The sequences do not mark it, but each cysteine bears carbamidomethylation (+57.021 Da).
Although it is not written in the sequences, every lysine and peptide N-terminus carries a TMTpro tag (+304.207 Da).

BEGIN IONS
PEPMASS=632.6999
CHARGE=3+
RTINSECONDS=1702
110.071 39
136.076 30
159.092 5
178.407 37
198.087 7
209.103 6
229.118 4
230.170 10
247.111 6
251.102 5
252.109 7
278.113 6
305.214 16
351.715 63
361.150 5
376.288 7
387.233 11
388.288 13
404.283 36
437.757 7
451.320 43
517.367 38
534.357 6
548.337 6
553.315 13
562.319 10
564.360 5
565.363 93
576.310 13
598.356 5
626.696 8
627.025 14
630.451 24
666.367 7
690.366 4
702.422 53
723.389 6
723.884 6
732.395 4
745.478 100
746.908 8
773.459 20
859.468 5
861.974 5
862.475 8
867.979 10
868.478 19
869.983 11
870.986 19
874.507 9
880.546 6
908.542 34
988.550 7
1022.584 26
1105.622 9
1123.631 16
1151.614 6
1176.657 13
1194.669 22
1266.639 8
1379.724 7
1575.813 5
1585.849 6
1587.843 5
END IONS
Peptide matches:
#1 VILDYNTAHNK, probability 99%
Modified residues: only the fixed ones | Formula: C73[13C]14H140N18[15N]4O24 | Monoisotopic mass: 1895.0762 Da | Precursor mass error: +0.9 ppm | Intensity explained: 79% | Backbone bonds with an ion: 10 of 10 | Observed mass: 1895.078 Da | Residues whose order the peaks leave open: none
Peaks accounted for: 110.071 -> immonium H | 136.076 -> immonium Y | 209.103 -> internal AH | 229.118 -> internal LD | 252.109 -> internal HN | 278.113 -> internal YN | 305.214 -> whole tag | 351.715 -> y3++ | 376.288 -> a1 | 387.233 -> y4++ | 404.283 -> b1 | 437.757 -> y5++ | 451.320 -> y1 | 517.367 -> b2 | 548.337 -> y2-NH3 | 565.363 -> y2 | 576.310 -> y7++ | 626.696 -> precursor-H2O+++ | 627.025 -> precursor-NH3+++ | 630.451 -> b3 | 666.367 -> b9++ | 690.366 -> y9++ | 702.422 -> y3 | 723.389 -> b10++ | 723.884 -> b10++ 13C | 745.478 -> b4 | 746.908 -> y10++ | 773.459 -> y4 | 874.507 -> y5 | 880.546 -> a5 | 908.542 -> b5 | 988.550 -> y6 | 1022.584 -> b6 | 1105.622 -> b7-H2O | 1123.631 -> b7 | 1151.614 -> y7 | 1176.657 -> b8-H2O | 1194.669 -> b8 | 1266.639 -> y8 | 1379.724 -> y9

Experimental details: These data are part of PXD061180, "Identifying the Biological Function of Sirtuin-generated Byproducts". Taxonomy: Homo sapiens. The sample: strain: HCT116; material: cell lysate; extract: soluble fraction after 48-58 °C heat gradient; multiplexed treatments: water control, O-acetyl-ADP-ribose, ADP-ribose, nicotinamide, NAD, AMP (1 mM each). Proteolysis was carried out with trypsin. The mass spectrometer used was Orbitrap Fusion Lumos, with HCD as the fragmentation method.